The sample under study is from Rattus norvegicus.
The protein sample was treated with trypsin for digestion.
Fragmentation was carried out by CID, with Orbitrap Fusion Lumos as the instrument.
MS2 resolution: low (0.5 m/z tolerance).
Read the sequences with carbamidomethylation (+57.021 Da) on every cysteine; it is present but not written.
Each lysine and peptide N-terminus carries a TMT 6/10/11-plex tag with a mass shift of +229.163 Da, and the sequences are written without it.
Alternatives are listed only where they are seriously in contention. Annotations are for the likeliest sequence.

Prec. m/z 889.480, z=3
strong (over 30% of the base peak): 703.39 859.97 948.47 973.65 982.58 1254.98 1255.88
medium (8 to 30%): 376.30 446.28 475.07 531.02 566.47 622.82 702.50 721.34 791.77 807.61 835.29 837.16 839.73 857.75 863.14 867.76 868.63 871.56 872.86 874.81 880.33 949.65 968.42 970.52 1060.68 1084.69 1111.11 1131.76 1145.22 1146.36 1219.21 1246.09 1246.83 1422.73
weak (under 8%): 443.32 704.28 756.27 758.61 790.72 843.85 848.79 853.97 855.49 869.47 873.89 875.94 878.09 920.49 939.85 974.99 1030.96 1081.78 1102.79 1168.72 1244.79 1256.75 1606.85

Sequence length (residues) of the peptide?
It has 17 residues.

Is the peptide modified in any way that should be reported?
No reportable modification.

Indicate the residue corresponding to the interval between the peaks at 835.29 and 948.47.
The two peaks differ by 113.18; this matches leucine or isoleucine (L/I), residue mass 113.08.

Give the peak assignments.
376.30 y1 +K; 703.39 y4 +PTE; 1060.68 y5 +K; 531.02 y5^2; 1131.76 y6 +A; 566.47 y6^2; 1244.79 y7 +I; 859.97 y11^2; 973.65 y13^2 +NL; 1111.11 y15^2 +CD; 1168.72 y16^2 +D; 446.28 b2 +TD; 721.34 b4 +CD; 835.29 b5 +N; 948.47 b6 +L; 1422.73 b10; 1606.85 b12 +IA; 982.58 b13^2 +K; 1081.78 b15^2 +PT; 920.49 a6; 704.28 y4 M+1; 949.65 b6 M+1

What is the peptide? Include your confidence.
TDCDNLPTFEIAKPTEK (prob. 0.99)

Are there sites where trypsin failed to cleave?
There are none.

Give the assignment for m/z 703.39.
The annotation at m/z 703.39 is y4, which stands for the last 4 residues (PTEK), charge 1+.